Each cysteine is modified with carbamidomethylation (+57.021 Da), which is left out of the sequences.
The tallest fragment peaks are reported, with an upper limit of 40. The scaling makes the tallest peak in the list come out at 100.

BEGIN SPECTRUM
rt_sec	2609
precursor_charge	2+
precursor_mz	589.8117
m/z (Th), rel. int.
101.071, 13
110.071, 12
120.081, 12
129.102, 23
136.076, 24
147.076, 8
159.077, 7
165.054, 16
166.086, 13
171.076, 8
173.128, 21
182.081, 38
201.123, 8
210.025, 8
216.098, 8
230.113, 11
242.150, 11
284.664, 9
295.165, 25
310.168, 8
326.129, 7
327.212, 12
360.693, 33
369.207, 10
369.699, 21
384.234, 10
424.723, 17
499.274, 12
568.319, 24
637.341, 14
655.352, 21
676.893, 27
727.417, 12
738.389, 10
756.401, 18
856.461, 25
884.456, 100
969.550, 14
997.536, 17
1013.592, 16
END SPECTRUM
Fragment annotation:
182.081 y1 +Y
295.165 y2 +L
327.212 b3 +RAV
384.234 b4 +G
568.319 b6 +PS
284.664 b6^2
655.352 b7 +S
756.401 b8 +T
884.456 b9 +Q
997.536 b10 +L
499.274 b10^2
637.341 b7-H2O
738.389 b8-H2O
369.699 b8-H2O^2
856.461 a9
969.550 a10
230.113 int(TQ)
242.150 int(QL)
101.071 imm. Q
136.076 imm. Y
Rank 1: RAVGPSSTQLY
Reliability: 99%
Source protein: Cytoplasmic FMR1-interacting protein 1 (CYFIP1, Q7L576)
Species: Homo sapiens
Termini: one end was not made by the enzyme
Residues whose order the peaks leave open: R1-V3, P5-S6

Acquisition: The specimen is from Homo sapiens. Conditions of this sample: material: prefrontal cortex, sarkosyl-insoluble filament extract; clinical group: FTLD-TDP type C; extract: sarkosyl-insoluble, chymotrypsin digest; fraction: 2. The protease used was chymotrypsin. The fragmentation method was HCD, and the measurements were made on Q Exactive Plus.